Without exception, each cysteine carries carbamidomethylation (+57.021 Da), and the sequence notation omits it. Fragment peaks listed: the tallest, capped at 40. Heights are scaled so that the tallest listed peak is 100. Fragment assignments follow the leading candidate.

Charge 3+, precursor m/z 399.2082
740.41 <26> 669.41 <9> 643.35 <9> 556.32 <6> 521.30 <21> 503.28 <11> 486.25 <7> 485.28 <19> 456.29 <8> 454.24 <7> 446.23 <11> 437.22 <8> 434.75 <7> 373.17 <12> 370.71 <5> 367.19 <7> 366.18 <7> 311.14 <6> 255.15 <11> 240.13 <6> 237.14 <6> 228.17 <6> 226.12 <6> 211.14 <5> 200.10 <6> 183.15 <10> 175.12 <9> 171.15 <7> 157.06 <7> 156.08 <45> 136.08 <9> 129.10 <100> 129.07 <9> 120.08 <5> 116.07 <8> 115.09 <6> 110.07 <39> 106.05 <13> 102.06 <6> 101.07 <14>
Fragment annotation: 156.08 is y1 | 110.07 is immonium H | 101.07 is immonium Q | 373.17 is b3 | 255.15 is y2 | 366.18 is y3-NH3 | 454.24 is y4 | 486.25 is b4 | 237.14 is y2-H2O | 102.06 is immonium E | 240.13 is b2-H2O
Possible sequences:
1) KEDLQQAQVH, probability 0.99
Mods: none | Formula: C50H82N16O18 | Calculated monoisotopic mass: 1194.5993 Da | Precursor error: +2.9 ppm | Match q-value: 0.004 | Cleavage: one end was not made by the enzyme | Order not shown by the fragments: K1-D3, A7-Q8

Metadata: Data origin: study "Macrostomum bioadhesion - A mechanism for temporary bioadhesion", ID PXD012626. The sample was prepared from Macrostomum lignano. Sample details: strain: DV1; material: tail tissue; extract: deglycosylated. Cleaved with Lys-N. How were the spectra acquired? On Q Exactive, using HCD.